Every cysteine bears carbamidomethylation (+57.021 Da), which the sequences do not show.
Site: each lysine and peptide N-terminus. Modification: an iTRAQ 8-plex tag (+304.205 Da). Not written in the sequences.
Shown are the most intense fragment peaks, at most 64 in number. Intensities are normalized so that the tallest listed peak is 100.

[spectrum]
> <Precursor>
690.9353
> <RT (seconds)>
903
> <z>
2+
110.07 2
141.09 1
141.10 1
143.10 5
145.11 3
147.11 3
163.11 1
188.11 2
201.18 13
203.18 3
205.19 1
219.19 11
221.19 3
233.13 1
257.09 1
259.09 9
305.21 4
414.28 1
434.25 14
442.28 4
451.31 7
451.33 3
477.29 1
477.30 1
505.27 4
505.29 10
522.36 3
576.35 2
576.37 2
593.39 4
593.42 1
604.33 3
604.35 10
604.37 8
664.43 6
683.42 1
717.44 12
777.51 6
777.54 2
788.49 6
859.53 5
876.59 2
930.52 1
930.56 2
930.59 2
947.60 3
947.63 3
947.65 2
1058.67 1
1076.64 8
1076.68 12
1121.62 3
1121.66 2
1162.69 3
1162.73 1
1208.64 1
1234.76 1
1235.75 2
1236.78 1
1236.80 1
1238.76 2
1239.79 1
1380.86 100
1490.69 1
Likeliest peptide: EAVIAAAK, probability 0.99
Modifications: only the fixed ones
Calculated monoisotopic mass: 1379.8598 Da
Bonds covered: 7 of 7
Explained peaks: y_1 at 451.31; y_2 at 522.36; y_3 at 593.39; y_4 at 664.43; y_5 at 777.51; y_6 at 876.59; y_7 at 947.63; b_1 at 434.25; b_2 at 505.29; b_3 at 604.35; b_4 at 717.44; b_5 at 788.49; b_6 at 859.53; b_7 at 930.56; y_7-NH3 at 930.59; a_2 at 477.30; a_3 at 576.37; precursor at 1380.86; intact tag at 305.21

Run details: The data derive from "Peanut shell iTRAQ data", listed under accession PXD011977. The sample is from Arachis hypogaea. Conditions of this sample: run type: fraction series; material: shell; extract: high-pH reversed-phase peptide fraction; itraq channels: mixed treatment conditions. The proteins underwent trypsin digestion. Acquired on TripleTOF 5600.